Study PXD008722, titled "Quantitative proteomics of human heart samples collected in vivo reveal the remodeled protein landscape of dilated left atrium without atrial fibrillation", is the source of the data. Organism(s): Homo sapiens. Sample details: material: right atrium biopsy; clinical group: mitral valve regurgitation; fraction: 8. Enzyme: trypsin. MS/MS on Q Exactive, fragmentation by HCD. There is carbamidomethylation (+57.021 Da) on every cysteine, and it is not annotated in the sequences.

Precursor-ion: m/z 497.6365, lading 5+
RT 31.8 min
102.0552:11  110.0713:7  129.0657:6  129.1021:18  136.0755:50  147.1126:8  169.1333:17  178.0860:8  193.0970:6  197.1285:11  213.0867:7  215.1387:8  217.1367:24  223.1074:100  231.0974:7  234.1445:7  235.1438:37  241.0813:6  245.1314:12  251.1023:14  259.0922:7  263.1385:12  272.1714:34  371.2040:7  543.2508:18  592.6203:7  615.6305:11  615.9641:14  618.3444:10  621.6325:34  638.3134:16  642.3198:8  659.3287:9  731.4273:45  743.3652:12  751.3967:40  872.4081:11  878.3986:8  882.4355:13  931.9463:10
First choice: SYEEISDDERFKIETVGDHSK
P(correct): 0.99
Formula: C106H162N28O41; Mass error: +0.4 ppm; Intensity explained: 52%; Protein: Myomesin-2 (MYOM2, P54296); Residues: 946-966; Protein's organism: Homo sapiens; Neutral mass: 2483.146 Da
Peak annotations: 147.1126 (y1), 234.1445 (y2), 371.2040 (y3), 543.2508 (y5), 642.3198 (y6), 743.3652 (y7), 872.4081 (y8), 592.6203 (y15+++), 931.9463 (y16++), 621.6325 (y16+++), 659.3287 (y17+++), 251.1023 (b2), 129.1021 (y1-H2O), 223.1074 (a2), 213.0867 (ET-H2O internal), 231.0974 (ET internal), 241.0813 (EE-H2O internal), 259.0922 (EE internal), 102.0552 (imm. E), 110.0713 (imm. H), 136.0755 (imm. Y)